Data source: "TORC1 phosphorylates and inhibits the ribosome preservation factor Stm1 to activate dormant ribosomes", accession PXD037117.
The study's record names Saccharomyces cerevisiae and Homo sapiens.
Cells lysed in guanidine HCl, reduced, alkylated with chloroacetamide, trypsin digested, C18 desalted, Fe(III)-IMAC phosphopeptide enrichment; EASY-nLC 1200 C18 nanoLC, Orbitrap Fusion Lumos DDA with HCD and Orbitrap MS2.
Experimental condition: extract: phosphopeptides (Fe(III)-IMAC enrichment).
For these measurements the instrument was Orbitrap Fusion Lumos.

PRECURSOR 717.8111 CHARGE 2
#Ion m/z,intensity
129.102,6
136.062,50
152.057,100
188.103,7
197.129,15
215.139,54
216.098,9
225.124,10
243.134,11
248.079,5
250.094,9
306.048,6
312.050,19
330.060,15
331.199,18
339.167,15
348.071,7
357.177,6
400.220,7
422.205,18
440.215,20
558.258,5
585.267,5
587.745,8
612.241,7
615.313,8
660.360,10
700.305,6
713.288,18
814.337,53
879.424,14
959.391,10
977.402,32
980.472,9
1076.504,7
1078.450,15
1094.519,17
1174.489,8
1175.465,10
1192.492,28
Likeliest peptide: EINTYTTNS[+79.9663]PSK
How sure: strong
Modifications: phosphorylation on S9
Formula: C57H92N15O26P
Observed mass: 1433.608 Da
Assignments: 129.10: y1-H2O, 188.10: internal NT-CO, 215.14: a2, 216.10: internal NT, 225.12: b2-H2O, 243.13: b2, 331.20: y3, 339.17: b3-H2O, 357.18: b3, 400.22: y4-H3PO4, 440.22: b4-H2O, 587.75: y10-H2O^2, 612.24: y5, 615.31: y6-H3PO4, 713.29: y6, 814.34: y7, 879.42: y8-H3PO4, 959.39: y8-H2O, 977.40: y8, 980.47: y9-H3PO4, 1078.45: y9, 1094.52: y10-H3PO4, 1174.49: y10-H2O, 1175.47: y10-NH3, 1192.49: y10